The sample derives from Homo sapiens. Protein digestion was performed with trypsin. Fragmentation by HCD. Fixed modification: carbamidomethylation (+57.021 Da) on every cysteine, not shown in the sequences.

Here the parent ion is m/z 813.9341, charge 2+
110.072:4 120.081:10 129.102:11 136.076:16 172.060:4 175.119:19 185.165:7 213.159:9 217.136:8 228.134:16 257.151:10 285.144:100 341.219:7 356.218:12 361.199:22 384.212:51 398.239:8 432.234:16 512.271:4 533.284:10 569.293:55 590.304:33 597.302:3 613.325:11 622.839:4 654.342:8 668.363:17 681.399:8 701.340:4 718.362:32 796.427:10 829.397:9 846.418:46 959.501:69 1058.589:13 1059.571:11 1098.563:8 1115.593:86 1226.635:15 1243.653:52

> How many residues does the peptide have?
14 amino acid residues.

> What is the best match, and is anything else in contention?
[Acetyl]-EIVQGVLQQGTAWR
Reliability: near certain

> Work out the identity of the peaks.
172.060 (b1+), 175.119 (y1+), 185.165 (internal IV-CO), 213.159 (internal IV), 228.134 (internal VQ), 257.151 (a2+), 285.144 (b2+), 341.219 (internal IVQ), 356.218 (a3+), 361.199 (y2+), 384.212 (b3+), 398.239 (internal IVQG), 432.234 (y3+), 512.271 (b4+), 533.284 (y4+), 569.293 (b5+), 590.304 (y5+), 613.325 (y11-H2O++), 668.363 (b6+), 701.340 (y6-NH3+), 718.362 (y6+), 829.397 (y7-NH3+), 846.418 (y7+), 959.501 (y8+), 1098.563 (y10-NH3+), 1115.593 (y10+), 1226.635 (y11-NH3+), 1243.653 (y11+)

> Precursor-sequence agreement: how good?
The calculated m/z equals 813.9336; accordingly, the error equals +0.7 ppm.